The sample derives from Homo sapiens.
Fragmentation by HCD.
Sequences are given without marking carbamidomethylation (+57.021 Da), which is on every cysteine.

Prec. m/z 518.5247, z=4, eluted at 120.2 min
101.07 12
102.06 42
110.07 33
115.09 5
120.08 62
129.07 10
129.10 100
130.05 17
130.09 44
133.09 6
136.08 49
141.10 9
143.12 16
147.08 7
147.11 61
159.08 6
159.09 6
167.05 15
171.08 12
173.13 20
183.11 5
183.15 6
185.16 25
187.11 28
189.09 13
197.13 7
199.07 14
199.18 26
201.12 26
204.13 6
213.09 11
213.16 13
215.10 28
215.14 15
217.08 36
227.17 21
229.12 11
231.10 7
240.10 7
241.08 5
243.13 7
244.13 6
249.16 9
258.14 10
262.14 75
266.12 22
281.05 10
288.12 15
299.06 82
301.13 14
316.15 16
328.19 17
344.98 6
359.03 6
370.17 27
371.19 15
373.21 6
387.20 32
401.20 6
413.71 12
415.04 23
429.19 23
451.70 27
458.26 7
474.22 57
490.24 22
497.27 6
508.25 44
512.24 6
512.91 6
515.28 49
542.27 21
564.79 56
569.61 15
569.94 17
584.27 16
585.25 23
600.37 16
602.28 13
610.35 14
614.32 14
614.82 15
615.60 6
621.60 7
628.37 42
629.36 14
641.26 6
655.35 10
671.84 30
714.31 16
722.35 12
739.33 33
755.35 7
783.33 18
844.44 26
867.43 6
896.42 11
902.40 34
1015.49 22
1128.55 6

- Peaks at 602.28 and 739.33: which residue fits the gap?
  That is a gap of 137.05, so it matches histidine (H) (residue mass 137.06).

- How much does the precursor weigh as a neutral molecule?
  Multiplying (m/z − 1.00728) by 4 gives a neutral mass of 2070.070 Da.

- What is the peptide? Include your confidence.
  KVTEGLTDVILYHQPDDK
Chance of being right: 0.99
Could also be: none close

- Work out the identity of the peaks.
  y1 (147.11) | y2 (262.14) | y3++ (189.09) | y4 (474.22) | y5 (602.28) | y6 (739.33) | y6++ (370.17) | y7 (902.40) | y7++ (451.70) | y8 (1015.49) | y8++ (508.25) | y9++ (564.79) | y10++ (614.32) | y11++ (671.84) | y12++ (722.35) | b4 (458.26) | b5 (515.28) | b5++ (258.14) | b6 (628.37) | b8 (844.44) | y1-H2O (129.10) | y1-NH3 (130.09) | y2-H2O (244.13) | y5-H2O (584.27) | y5-NH3 (585.25) | b5-H2O (497.27) | b6-H2O (610.35) | b8-H2O++ (413.71) | a6 (600.37) | int VT-CO (173.13) | int VT-H2O (183.11) | int VI-CO (185.16) | int DV-CO (187.11) | int LT-H2O (197.13) | int TD-H2O (199.07) | int IL-CO (199.18) | int VT (201.12) | int PD (213.09) | int VI (213.16) | int DV (215.10) | int LT (215.14) | int TD (217.08) | int IL (227.17) | int TE (231.10) | int HQ (266.12) | int TEG (288.12) | int YH (301.13) | int TDV (316.15) | int DVI (328.19) | int TEGL (401.20) | int YHQ (429.19) | int LYHQ (542.27) | Q immonium (101.07) | E immonium (102.06) | H immonium (110.07) | Y immonium (136.08) | y10++ iso1 (614.82)